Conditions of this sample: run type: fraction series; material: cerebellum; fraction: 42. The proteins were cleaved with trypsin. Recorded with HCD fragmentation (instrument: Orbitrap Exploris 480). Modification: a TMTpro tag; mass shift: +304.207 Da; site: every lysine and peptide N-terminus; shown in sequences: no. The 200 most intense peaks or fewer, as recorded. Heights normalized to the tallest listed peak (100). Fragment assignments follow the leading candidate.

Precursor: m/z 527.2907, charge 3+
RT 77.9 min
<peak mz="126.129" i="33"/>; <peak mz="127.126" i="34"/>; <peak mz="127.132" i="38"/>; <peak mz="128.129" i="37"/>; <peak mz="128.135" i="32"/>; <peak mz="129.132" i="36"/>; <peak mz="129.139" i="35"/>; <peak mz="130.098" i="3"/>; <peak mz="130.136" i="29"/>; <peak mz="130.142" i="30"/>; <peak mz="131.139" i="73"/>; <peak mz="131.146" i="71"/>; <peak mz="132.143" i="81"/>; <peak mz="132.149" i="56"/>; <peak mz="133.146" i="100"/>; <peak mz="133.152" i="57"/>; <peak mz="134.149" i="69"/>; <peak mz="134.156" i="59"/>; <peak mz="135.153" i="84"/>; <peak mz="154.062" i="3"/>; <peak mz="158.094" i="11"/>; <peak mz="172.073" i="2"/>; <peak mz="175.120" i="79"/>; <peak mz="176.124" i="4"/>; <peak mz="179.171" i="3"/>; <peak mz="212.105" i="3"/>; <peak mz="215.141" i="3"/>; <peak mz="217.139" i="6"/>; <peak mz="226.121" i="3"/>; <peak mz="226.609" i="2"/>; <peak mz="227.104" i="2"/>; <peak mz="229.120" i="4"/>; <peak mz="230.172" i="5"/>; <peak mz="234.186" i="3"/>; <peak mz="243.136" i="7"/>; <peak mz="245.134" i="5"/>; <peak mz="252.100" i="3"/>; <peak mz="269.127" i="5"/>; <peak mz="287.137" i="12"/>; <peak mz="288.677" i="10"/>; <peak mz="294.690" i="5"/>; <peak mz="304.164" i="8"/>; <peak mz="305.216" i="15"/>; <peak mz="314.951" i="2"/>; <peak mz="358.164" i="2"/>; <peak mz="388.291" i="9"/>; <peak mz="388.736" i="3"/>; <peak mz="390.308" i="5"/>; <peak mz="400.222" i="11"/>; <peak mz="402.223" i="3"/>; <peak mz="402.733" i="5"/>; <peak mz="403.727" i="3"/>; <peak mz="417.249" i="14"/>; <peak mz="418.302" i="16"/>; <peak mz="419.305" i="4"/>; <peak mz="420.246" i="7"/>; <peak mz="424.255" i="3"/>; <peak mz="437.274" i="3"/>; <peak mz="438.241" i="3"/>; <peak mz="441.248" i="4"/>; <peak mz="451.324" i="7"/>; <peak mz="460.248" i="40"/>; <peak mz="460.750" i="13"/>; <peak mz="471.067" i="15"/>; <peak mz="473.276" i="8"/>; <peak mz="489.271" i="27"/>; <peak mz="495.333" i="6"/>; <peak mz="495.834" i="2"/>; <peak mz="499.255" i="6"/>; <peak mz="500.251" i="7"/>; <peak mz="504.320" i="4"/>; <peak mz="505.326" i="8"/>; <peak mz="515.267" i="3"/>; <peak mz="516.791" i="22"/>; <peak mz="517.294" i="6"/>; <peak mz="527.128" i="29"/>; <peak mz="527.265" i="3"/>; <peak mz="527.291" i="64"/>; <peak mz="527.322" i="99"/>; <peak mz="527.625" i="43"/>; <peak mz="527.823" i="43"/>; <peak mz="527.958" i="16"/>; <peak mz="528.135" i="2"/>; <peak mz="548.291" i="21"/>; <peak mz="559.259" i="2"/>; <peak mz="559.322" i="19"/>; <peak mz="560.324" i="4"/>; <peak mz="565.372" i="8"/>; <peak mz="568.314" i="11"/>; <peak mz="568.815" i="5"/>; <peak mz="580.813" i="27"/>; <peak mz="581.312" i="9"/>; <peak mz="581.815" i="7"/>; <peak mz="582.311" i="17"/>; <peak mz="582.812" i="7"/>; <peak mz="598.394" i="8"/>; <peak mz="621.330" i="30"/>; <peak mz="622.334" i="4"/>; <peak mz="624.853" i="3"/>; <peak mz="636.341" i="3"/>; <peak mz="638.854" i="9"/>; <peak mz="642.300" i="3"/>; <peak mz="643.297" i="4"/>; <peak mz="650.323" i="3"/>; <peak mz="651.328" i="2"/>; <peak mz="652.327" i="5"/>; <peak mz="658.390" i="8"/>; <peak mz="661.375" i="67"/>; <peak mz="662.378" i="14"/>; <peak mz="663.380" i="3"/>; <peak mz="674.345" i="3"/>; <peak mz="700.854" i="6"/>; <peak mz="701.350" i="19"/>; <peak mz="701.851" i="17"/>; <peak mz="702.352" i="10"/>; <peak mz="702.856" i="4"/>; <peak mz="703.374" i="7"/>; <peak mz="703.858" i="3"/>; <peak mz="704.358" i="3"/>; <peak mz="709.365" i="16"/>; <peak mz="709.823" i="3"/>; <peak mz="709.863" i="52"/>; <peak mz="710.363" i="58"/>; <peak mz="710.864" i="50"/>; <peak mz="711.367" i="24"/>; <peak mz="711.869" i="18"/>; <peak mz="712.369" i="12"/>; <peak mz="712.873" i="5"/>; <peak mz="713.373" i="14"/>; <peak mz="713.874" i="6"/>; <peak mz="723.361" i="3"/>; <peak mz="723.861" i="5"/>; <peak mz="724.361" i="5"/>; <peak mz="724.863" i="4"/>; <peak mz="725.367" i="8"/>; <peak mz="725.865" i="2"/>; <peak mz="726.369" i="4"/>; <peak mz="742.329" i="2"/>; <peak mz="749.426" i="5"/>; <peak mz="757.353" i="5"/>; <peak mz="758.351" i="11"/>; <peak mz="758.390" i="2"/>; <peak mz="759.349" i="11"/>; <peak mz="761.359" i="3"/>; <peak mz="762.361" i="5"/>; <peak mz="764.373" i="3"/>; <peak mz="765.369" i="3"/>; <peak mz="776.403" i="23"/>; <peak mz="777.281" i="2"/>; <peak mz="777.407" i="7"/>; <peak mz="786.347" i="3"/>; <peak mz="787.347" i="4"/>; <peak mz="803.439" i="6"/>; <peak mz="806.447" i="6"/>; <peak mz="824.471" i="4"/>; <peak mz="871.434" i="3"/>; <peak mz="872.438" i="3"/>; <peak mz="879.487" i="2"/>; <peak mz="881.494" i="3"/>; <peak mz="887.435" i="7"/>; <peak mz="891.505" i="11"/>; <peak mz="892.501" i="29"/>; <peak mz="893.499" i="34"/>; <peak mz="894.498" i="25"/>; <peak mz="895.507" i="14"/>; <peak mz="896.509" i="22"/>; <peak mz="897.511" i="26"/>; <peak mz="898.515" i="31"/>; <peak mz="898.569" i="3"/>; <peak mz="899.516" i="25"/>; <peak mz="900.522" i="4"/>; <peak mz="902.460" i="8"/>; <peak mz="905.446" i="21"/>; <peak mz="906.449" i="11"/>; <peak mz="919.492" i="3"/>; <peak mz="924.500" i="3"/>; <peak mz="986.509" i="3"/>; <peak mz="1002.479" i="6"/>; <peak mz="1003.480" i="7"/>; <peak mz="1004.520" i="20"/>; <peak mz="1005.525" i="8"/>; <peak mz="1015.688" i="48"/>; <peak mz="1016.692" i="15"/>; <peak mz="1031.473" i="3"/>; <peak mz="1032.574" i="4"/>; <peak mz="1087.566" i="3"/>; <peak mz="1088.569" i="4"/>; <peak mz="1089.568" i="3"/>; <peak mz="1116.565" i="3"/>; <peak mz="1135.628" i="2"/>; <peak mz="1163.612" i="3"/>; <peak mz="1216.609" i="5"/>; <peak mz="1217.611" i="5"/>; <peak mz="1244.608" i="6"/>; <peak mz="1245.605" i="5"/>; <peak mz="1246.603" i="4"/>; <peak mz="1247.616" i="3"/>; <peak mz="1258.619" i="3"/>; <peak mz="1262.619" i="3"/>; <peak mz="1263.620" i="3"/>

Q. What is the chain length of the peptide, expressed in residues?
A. Length: 10 residues.

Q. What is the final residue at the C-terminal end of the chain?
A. R = arginine.

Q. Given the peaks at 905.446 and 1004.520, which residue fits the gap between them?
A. The gap comes to 99.074. The residue that fits is valine (V), residue mass 99.068.

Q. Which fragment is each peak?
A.
tag reporter 126.129
tag reporter 127.126
tag reporter 127.132
tag reporter 128.129
tag reporter 128.135
tag reporter 129.132
tag reporter 129.139
tag reporter 130.136
tag reporter 130.142
tag reporter 131.139
tag reporter 131.146
tag reporter 132.143
tag reporter 132.149
tag reporter 133.146
tag reporter 133.152
tag reporter 134.149
tag reporter 134.156
tag reporter 135.153
y1-NH3 158.094
y1 175.120
y1 M+1 176.124
y2-NH3 287.137
b2++ 288.677
y2 304.164
whole tag 305.216
int EDL 358.164
y3-NH3 400.222
b4++ 402.733
y3 417.249
b1 420.246
b5++ 460.248
b5++ M+1 460.750
int RVED 500.251
b6++ 516.791
b6++ M+1 517.294
precursor+++ 527.291
precursor+++ M+1 527.625
precursor+++ M+2 527.958
y4 548.291
b2-NH3 559.322
b2-NH3 M+1 560.324
y9++ 580.813
y9++ M+1 581.312
y9++ M+2 581.815
b7++ 582.311
b7++ M+1 582.812
b8++ 638.854
b3-NH3 658.390
y5 661.375
y5 M+1 662.378
y5 M+2 663.380
b9++ 703.374
y6-H2O 758.390
y6 776.403
y6 M+1 777.407
y7-H2O 887.435
b5-NH3 902.460
y7 905.446
y7 M+1 906.449
b5 919.492
y8-H2O 986.509
y8 1004.520
y8 M+1 1005.525
b6 1032.574
b7 1163.612

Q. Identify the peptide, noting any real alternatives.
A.
1) DRVEDLMLER - secure, 99%

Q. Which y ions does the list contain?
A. y1, y2, y3, y4, y5, y6, y7, y8 and y9.